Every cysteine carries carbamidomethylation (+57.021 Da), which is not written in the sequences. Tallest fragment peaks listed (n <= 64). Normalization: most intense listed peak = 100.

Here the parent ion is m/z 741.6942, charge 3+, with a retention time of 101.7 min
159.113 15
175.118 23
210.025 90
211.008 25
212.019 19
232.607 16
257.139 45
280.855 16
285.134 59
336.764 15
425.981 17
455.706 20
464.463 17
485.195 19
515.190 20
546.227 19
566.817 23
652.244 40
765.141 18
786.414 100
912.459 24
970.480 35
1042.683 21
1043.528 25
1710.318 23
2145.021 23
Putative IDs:
* HFDHDPNLDVVDLNRFNR (confidence 0.90)
Molecular formula: C97H143N31O30 | Calculated monoisotopic mass: 2222.0617 Da | Precursor mass error: -0.4 ppm | Matched intensity: 46% | Bond coverage: 5 of 17 | Observed mass: 2222.061 Da
Matched peaks:
159.113 15 unknown
175.118 23 y1
210.025 90 unknown
211.008 25 unknown
212.019 19 unknown
232.607 16 unknown
257.139 45 a2
280.855 16 unknown
285.134 59 b2
336.764 15 unknown
425.981 17 unknown
455.706 20 unknown
464.463 17 unknown
485.195 19 unknown
515.190 20 FDHD internal
546.227 19 b9^2
566.817 23 y9^2
652.244 40 b5
765.141 18 unknown
786.414 100 y13^2
912.459 24 y15^2
970.480 35 unknown
1042.683 21 unknown
1043.528 25 unknown
1710.318 23 unknown
2145.021 23 unknown

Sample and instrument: The study's record names Leishmania tarentolae and Trypanosoma cruzi cruzi. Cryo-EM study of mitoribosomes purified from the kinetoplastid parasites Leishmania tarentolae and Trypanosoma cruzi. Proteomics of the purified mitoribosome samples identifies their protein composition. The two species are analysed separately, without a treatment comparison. Digestion: trypsin. The instrument used was Q Exactive.